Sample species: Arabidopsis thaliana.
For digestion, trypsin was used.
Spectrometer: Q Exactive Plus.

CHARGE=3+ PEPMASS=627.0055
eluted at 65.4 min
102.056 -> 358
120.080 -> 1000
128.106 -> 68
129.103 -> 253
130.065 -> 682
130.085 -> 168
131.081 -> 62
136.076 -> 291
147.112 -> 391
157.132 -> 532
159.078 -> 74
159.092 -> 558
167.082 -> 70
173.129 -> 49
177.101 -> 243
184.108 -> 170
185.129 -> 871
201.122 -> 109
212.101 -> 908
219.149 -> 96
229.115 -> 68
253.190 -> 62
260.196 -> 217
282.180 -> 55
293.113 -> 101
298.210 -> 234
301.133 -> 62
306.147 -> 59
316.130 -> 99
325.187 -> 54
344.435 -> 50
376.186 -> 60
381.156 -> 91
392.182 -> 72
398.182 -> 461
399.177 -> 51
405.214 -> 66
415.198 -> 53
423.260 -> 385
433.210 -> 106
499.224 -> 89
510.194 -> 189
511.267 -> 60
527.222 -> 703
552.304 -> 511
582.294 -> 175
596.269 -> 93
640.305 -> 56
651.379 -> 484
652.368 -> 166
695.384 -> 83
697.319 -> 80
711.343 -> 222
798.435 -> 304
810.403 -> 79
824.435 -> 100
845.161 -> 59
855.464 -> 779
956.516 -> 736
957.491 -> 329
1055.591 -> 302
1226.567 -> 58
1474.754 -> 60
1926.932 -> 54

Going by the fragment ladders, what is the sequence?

In neutral form, the 3+ precursor at m/z 627.0055 has a mass of 1877.995 Da.

Take water plus a proton (19.018) as the start and read the y series from the C-terminus:
y1 147.112: +128.094 = K
y2 260.196: +113.084 = L/I
y3 423.260: +163.064 = Y
y4 552.304: +129.044 = E
y5 651.379: +99.075 = V
y6 798.435: +147.056 = F
y7 855.464: +57.029 = G
y8 956.516: +101.052 = T
y9 1055.591: +99.075 = V
Gap from the last y ion to MH+: 823.41 = a stretch of undetermined residues

b ladder (N-terminus first), start = proton (1.007):
b2 185.129: +184.122 = a gap that could be A + L/I
b3 298.210: +113.081 = L/I
b(n) 695.384: +397.174 = a stretch of undetermined residues
b(n) 824.435: +129.051 = E

Result: <184.122>L<397.174>EVTGFVEYLK, incomplete where a mass is shown. I and L are not distinguished.

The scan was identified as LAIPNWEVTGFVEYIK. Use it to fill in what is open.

Gap 184.122 -> LA (184.121)
Gap 397.174 -> PNW (397.175)
Whole peptide: calculated 1877.993 Da, measured 1877.995.

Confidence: confident, 99%
Peaks accounted for:
| m/z | ion |
|---|---|
| 102.056 | immonium E |
| 120.080 | immonium F |
| 129.103 | y1-H2O |
| 130.085 | y1-NH3 |
| 131.081 | int(TG-CO) |
| 136.076 | immonium Y |
| 147.112 | y1 |
| 157.132 | a2 |
| 159.078 | int(TG) |
| 159.092 | immonium W |
| 173.129 | int(VT-CO) |
| 184.108 | int(PN-CO) |
| 185.129 | b2 |
| 201.122 | int(VT) |
| 212.101 | int(PN) |
| 260.196 | y2 |
| 282.180 | int(AIP) |
| 293.113 | int(EY) |
| 298.210 | b3 |
| 306.147 | int(TGF) |
| 316.130 | int(WE) |
| 325.187 | int(IPN) |
| 376.186 | int(FVE) |
| 392.182 | int(VEY) |
| 398.182 | int(PNW) |
| 405.214 | int(VTGF) |
| 415.198 | int(WEV) |
| 423.260 | y3 |
| 433.210 | int(GFVE) |
| 511.267 | int(IPNW) |
| 527.222 | int(PNWE) |
| 552.304 | y4 |
| 651.379 | y5 |
| 695.384 | b6 |
| 798.435 | y6 |
| 824.435 | b7 |
| 855.464 | y7 |
| 956.516 | y8 |
| 1055.591 | y9 |